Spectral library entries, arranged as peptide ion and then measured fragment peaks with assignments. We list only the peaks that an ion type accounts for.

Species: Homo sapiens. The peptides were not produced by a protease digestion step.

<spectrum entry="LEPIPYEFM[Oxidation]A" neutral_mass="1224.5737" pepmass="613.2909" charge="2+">
<masses>773.316 390.166 215.139 243.134 600.303 237.090 709.322 747.376 537.235 684.269 340.187 384.160 173.092 755.306 495.191</masses>
<heights>1.00 0.76 0.75 0.68 0.42 0.40 0.40 0.39 0.38 0.33 0.31 0.27 0.17 0.12 0.11</heights>
<assignment>"y6" "int PYE" "a2" "b2" "int PIPYE" "y2" "y6-CH4SO" "int PIPYEF" "int PYEF" "int PYEFM[Oxidation]" "b3" "y3" "y2-CH4SO" "y6-H2O" "y4-H2O"</assignment>
</spectrum>
Match confidence: confident

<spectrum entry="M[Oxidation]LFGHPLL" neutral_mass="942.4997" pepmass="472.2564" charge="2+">
<masses>233.132 342.239 342.156 683.387 261.127 120.079 440.259 602.271 461.286 536.317 408.195 538.280 132.102</masses>
<heights>1.00 0.65 0.50 0.50 0.23 0.20 0.17 0.17 0.14 0.14 0.13 0.12 0.12</heights>
<assignment>"a2" "y3" "int FGH" "y6" "b2" "imm F" "precursor-CH4SO++" "b5" "y4-H2O" "y5" "b3" "b5-CH4SO" "y1"</assignment>
</spectrum>
Match confidence: confident